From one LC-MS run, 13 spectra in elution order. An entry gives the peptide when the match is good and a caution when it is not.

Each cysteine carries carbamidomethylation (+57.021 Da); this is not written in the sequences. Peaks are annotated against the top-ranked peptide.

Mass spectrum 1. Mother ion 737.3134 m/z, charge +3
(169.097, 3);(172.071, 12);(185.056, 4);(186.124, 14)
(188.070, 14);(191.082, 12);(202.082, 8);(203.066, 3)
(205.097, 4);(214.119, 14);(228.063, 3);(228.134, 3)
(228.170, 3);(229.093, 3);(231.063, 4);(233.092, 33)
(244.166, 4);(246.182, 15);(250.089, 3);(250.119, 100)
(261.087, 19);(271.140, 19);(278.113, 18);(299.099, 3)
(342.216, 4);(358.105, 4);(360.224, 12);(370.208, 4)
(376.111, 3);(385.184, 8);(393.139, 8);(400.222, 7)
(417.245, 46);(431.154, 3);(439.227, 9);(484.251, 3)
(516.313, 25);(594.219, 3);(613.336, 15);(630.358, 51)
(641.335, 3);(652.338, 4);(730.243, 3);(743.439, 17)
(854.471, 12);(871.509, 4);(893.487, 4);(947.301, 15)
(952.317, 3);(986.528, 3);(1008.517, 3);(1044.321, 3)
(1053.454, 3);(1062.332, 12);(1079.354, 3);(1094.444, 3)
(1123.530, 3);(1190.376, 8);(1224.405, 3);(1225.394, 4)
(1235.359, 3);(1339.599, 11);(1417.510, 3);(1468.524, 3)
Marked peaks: y2 +VK = 246.182; y3 +N = 360.224; y4 +G = 417.245; y5 +V = 516.313; y6 +N = 630.358; y7 +I = 743.439; y8 +Q = 871.509; y9 +D = 986.528; y10 +D[+21.9819] = 1123.530; y12 +SE = 1339.599; b2 +NY = 278.113; b3 +D = 393.139; b5 +SN = 594.219; b10 = 1224.405; y2-H2O = 228.170; y3-H2O = 342.216; y4-NH3 = 400.222; y6-NH3 = 613.336; y8-NH3 = 854.471; b2-NH3 = 261.087; b3-NH3 = 376.111; a2 = 250.119; internal GN = 172.071; internal DS-H2O = 185.056; internal NV-CO = 186.124; internal SN = 202.082; internal DS = 203.066; internal NV = 214.119; internal IN = 228.134; internal NN = 229.093; internal NVG = 271.140; internal VGNV = 370.208; internal NVGN = 385.184; internal DSNN = 431.154
Leading candidate: NYDSNNYSEDDQINVGNVK with a sodium ion in place of a proton (+21.982 Da); the site is not settled
Confidence: 90%

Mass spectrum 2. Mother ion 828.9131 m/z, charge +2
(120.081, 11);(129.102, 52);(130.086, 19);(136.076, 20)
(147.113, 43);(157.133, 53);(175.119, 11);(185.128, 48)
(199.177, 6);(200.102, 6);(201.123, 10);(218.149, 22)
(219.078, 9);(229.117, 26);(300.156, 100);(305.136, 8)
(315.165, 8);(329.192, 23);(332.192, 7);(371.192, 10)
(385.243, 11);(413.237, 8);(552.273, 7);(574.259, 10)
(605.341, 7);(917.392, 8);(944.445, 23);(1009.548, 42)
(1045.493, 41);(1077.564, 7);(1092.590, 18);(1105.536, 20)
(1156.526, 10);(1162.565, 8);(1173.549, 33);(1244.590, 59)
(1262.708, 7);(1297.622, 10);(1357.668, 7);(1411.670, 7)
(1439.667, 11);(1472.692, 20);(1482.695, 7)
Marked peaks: y1 +K = 147.113; y2 +A = 218.149; y3 +N = 332.192; y5 +GY = 552.273; y9 = 944.445; y10 +T = 1045.493; y11 +Q = 1173.549; y12 +A = 1244.590; y13 +L = 1357.668; y14 +D = 1472.692; b2 +AL = 185.128; b3 +D = 300.156; b4 +L = 413.237; b11 = 1105.536; b12 +G = 1162.565; b14 +YN = 1439.667; y1-H2O = 129.102; y1-NH3 = 130.086; y2-NH3 = 201.123; y3-NH3 = 315.165; y11-NH3 = 1156.526; a2 = 157.133; a4 = 385.243; a14 = 1411.670; internal AQ = 200.102; internal LD = 229.117; immonium Y = 136.076
Leading candidate: ALDLAQTAAVEGYNAK + a sodium ion in place of a proton (+21.982 Da) (site open)
Confidence: 90%

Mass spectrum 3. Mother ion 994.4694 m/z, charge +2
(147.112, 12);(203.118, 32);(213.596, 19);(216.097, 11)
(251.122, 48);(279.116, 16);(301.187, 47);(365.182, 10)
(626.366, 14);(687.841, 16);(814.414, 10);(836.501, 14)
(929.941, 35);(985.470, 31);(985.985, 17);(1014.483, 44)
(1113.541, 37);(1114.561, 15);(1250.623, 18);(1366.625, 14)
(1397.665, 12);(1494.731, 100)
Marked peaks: y1 +K = 147.112; y3 +PG = 301.187; y10 = 1014.483; y11 +V = 1113.541; y12 +H = 1250.623; y13 +F = 1397.665; y14 +P = 1494.731; b2 +FM = 279.116; a2 = 251.122; p-H2O++ = 985.470; internal SQ = 216.097
Leading candidate: FMSQPFHVAEVFTGSPGK with a sodium ion in place of a proton (+21.982 Da); the site is not settled
Confidence: 40%

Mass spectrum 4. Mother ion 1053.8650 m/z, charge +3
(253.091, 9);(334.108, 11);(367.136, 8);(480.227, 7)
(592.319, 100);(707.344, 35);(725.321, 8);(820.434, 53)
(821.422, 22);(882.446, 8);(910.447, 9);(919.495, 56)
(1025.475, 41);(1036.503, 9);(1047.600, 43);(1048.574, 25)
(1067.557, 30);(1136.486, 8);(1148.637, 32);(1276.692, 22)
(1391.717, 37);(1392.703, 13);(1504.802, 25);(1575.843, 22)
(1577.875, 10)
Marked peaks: y5 = 592.319; y6 +D = 707.344; y7 +I = 820.434; y8 +V = 919.495; y9 +K = 1047.600; y10 +T = 1148.637; y11 +Q = 1276.692; y12 +D = 1391.717; y13 +L = 1504.802; y14 +A = 1575.843; y20++ = 1067.557; b8 = 910.447; b9 +D = 1025.475; a8 = 882.446; internal HD = 253.091; internal SMD = 334.108; internal NHD = 367.136
Leading candidate: LVSMDLNHDP[+15.9949]ASSTVALDQTKVIDGNFVR as its M+1 isotope
Confidence: 90%

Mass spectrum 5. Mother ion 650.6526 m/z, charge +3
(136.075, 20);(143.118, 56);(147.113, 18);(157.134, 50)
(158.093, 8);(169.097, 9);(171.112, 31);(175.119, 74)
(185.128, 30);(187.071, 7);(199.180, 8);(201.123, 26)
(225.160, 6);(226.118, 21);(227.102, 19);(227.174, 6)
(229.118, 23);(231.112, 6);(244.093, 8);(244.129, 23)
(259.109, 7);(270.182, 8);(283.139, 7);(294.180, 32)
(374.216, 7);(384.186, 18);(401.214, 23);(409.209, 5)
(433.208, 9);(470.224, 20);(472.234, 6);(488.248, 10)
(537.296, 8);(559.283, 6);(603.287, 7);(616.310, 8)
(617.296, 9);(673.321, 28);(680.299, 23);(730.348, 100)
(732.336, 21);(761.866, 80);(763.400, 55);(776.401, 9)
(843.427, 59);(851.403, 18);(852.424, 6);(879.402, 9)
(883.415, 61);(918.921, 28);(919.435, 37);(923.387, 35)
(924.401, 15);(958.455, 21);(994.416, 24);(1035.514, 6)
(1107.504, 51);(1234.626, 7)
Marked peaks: y1 +R = 175.119; y3 +PE = 401.214; y4 +S = 488.248; y5 +A = 559.283; y6 +G = 616.310; y7 +G = 673.321; y8 +G = 730.348; y9 +I = 843.427; y10 +D = 958.455; y18++ = 883.415; y19++ +A = 918.921; b2 +LA = 185.128; b8 = 732.336; b9 +F = 879.402; b11 +LD = 1107.504; y1-NH3 = 158.093; y3-NH3 = 384.186; a2 = 157.134; a9 = 851.403; internal IG-CO = 143.118; internal PA = 169.097; internal IG = 171.112; internal LD-CO = 201.123; internal PE = 227.102; internal LD = 229.118; internal PAN = 283.139
Leading candidate: LAGGEPANFLDIGGGASPER, carrying a sodium ion in place of a proton (+21.982 Da) at an undetermined site
Confidence: 90%

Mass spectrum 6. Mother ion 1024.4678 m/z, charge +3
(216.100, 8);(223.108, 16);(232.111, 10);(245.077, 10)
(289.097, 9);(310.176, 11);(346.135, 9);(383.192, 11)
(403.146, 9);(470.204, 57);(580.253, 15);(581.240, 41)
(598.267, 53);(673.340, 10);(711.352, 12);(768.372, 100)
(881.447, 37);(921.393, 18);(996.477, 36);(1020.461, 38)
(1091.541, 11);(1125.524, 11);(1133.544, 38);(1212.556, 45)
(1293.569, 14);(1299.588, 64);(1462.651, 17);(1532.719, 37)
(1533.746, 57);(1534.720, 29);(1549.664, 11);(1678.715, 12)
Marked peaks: y2 +YK = 310.176; y3 +C = 470.204; y4 +Q = 598.267; y5 +I = 711.352; y6 +G = 768.372; y7 +I = 881.447; y8 +D = 996.477; y9 +E = 1125.524; y10 +S = 1212.556; y11 +S = 1299.588; y12 +Y = 1462.651; b4 = 403.146; b9 = 921.393; b10 +V = 1020.461; b11 +L = 1133.544; b12 +C = 1293.569; y4-H2O = 580.253; y4-NH3 = 581.240; internal GAS = 216.100; internal DE = 245.077; internal QC = 289.097
Leading candidate: SADEFAGKN[+0.9840]VLCVGASYSSEDIGIQCYK as its M+2 isotope
Confidence: 90%

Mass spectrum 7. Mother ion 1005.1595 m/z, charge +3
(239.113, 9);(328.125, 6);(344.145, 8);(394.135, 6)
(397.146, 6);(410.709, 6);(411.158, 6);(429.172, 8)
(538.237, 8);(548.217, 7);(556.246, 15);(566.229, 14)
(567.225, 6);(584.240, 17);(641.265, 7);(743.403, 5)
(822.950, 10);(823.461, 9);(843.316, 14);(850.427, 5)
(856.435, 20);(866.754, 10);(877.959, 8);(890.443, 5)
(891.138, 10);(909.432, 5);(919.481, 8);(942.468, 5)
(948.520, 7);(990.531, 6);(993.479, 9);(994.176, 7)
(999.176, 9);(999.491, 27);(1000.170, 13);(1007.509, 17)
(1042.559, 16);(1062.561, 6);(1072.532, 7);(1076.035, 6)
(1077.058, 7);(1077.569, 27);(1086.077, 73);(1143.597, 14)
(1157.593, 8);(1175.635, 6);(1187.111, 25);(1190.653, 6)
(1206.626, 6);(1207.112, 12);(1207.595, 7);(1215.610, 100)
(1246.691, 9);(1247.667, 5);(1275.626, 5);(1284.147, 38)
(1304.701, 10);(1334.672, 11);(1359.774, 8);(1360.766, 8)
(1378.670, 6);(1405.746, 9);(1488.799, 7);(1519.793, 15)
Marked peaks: no ion series assigned
Leading candidate: no peptide assigned

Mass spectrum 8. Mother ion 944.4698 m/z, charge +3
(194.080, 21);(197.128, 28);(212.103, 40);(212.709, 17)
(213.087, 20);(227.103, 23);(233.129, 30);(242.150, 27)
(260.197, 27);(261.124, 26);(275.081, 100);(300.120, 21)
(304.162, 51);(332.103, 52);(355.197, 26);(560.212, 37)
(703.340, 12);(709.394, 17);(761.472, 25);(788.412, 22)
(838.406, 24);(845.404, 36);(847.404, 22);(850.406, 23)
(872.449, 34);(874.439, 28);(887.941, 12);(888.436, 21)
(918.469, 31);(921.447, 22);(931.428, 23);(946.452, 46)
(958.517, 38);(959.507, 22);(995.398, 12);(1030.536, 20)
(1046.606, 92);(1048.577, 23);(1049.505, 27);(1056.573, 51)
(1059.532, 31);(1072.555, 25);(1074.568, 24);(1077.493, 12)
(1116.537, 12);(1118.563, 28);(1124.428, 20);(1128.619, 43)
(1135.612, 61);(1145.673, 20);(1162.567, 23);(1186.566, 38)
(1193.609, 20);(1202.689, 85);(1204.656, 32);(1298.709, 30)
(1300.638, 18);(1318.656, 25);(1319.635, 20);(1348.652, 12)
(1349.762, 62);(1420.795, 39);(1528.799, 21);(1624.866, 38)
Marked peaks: y2 +LK = 260.197; y6 = 761.472; y9 +GLD = 1046.606; y10 +V = 1145.673; y11 +G = 1202.689; y12 +F = 1349.762; y13 +A = 1420.795; y17++ = 958.517; y20++ +PEK = 1135.612; b2 +NC = 275.081; b3 +G = 332.103; b5 +LD = 560.212; internal PEK = 355.197; internal PEKYQG = 703.340
Leading candidate: NCGLDPEKYQGFAFGVGLDRLTMLK as its M+2 isotope
Confidence: 70%
Competing matches: NCGLDPEKYQ[+0.9840]GFAFGVGLDRLTMLK as its M+1 isotope (prob. 20%)
A deamidated peptide is hard to tell from a heavier isotope of the unmodified one.

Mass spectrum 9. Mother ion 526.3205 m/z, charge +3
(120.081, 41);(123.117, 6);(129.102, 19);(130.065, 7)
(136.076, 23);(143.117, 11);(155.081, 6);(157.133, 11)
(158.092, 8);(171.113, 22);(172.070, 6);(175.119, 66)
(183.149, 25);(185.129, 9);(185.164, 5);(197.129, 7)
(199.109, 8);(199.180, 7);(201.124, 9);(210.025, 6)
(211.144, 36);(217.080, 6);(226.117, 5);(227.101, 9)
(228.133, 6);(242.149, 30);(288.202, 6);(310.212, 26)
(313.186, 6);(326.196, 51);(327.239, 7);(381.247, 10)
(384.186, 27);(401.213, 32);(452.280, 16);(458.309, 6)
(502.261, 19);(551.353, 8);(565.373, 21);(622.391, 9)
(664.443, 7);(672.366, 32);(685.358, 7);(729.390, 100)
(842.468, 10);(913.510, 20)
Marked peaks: no ion series assigned
Leading candidate: no peptide assigned

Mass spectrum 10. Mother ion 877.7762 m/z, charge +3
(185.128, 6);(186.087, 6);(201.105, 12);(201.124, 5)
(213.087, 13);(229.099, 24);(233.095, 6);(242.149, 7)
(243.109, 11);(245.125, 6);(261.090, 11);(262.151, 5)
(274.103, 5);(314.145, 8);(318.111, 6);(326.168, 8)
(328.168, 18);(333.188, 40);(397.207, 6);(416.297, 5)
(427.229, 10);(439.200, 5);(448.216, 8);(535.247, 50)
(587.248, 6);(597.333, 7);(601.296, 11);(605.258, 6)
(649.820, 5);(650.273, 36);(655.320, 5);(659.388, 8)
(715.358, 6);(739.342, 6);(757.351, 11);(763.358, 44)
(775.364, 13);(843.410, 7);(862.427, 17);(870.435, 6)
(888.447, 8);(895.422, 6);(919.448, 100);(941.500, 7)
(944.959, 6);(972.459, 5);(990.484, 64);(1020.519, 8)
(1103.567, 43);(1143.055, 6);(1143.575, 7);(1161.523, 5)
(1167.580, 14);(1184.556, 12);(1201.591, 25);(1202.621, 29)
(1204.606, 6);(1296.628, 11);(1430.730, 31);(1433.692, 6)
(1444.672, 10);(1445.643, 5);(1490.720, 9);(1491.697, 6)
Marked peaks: no ion series assigned
Leading candidate: unknown

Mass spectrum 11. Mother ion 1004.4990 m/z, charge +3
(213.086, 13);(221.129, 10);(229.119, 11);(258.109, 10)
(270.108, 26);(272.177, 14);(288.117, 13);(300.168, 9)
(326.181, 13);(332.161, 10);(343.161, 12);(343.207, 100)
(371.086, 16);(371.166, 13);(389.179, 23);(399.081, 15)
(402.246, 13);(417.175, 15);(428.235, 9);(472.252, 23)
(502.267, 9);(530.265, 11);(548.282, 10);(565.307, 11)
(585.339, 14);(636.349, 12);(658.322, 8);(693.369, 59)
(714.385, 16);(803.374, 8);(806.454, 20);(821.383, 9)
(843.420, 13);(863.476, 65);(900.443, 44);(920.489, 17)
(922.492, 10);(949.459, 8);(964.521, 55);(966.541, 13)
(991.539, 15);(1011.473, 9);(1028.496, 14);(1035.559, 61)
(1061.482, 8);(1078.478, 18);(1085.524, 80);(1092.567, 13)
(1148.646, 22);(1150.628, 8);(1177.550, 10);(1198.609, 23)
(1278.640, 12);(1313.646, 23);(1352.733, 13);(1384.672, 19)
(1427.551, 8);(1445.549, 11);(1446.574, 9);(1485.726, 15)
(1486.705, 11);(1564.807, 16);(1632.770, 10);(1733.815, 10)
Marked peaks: y3 +PAR = 343.207; y4 +E = 472.252; y5 +L = 585.339; y6 +E = 714.385; y7 +E = 843.420; y8 +G = 900.443; y9 +Q = 1028.496; y10 +G = 1085.524; y11 +L = 1198.609; y12 +D = 1313.646; y13 +A = 1384.672; y14 +T = 1485.726; y15 +F = 1632.770; y16 +T = 1733.815; b2 +WL = 300.168; b3 +Q = 428.235; b5 +ET = 658.322; b6 +Y = 821.383; b8 +GA = 949.459; b9 +E = 1078.478; b10 +V = 1177.550; y3-NH3 = 326.181; y9-NH3 = 1011.473; b6-H2O = 803.374; a2 = 272.177; internal EV = 229.119; internal QE = 258.109; internal TAD-H2O = 270.108; internal TAD = 288.117
Leading candidate: WLQETYGAEVVTFTADLGQGEELEPAR as its M+2 isotope
Confidence: 90%

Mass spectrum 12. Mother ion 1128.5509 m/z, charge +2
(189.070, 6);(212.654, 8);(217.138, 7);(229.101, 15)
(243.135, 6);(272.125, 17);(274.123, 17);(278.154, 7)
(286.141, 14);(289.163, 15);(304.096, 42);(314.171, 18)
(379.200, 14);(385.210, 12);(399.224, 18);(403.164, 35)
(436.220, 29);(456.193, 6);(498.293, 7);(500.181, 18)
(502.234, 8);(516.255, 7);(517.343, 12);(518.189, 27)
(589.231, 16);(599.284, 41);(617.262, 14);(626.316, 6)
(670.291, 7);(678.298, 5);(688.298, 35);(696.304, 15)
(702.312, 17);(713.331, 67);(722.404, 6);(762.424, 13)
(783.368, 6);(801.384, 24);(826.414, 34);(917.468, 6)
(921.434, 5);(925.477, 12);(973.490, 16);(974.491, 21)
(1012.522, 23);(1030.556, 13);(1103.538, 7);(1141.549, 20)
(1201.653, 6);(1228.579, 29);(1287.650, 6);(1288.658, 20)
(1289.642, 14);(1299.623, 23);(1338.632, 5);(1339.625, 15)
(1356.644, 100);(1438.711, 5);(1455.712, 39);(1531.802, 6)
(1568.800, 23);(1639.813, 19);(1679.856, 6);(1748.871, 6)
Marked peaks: y2 +MK = 278.154; y3 +T = 379.200; y4 +G = 436.220; y5 +Y = 599.284; y6 +N = 713.331; y7 +I = 826.414; y8 +V = 925.477; y9 +S = 1012.522; y10 +E = 1141.549; y11 +S = 1228.579; y12 +A = 1299.623; y13 +G = 1356.644; y6-NH3 = 696.304; y13-H2O = 1338.632; y13-NH3 = 1339.625; internal DVA = 286.141; internal N[+0.9840]VV = 314.171; internal VDVA = 385.210; internal DVAI = 399.224
Leading candidate: DN[+0.9840]VVDVAIAGASESVINYGTMK as its M+2 isotope
Confidence: 90%

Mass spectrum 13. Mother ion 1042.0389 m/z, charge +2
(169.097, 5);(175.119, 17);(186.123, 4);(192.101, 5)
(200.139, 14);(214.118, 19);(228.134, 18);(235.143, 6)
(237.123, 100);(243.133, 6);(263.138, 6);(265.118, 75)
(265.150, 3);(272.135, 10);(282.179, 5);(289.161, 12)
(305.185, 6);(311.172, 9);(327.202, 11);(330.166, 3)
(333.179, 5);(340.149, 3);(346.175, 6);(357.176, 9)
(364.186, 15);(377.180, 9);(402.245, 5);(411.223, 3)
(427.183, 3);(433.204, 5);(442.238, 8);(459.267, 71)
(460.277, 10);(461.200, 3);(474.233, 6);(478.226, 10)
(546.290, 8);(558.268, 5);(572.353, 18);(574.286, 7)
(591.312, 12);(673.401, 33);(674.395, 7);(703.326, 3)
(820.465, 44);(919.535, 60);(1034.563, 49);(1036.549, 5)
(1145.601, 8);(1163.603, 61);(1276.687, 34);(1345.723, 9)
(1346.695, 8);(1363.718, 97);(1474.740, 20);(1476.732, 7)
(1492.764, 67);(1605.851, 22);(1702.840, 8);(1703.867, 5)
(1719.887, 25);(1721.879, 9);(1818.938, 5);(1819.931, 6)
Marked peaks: no ion series assigned
Leading candidate: none found

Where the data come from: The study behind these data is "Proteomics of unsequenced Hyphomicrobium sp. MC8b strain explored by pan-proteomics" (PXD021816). Source species: Hyphomicrobium sp. MC8b. Differential label-free shotgun proteomics of the unsequenced dichloromethane-degrading bacterium Hyphomicrobium sp. MC8b grown with dichloromethane or methanol as sole carbon source (five biological replicates each in the study), searched against a pan-proteome database of 13 Hyphomicrobium genomes. The aim was to identify proteins needed for dichloromethane degradation, notably the DcmA dehalogenase. Experimental condition: strain: MC8b; material: cells; medium: mineral minimal medium; time: exponential phase; genome: PRJEB40967. The peptides come from proteins digested with trypsin. Acquisition was done on Q Exactive HF.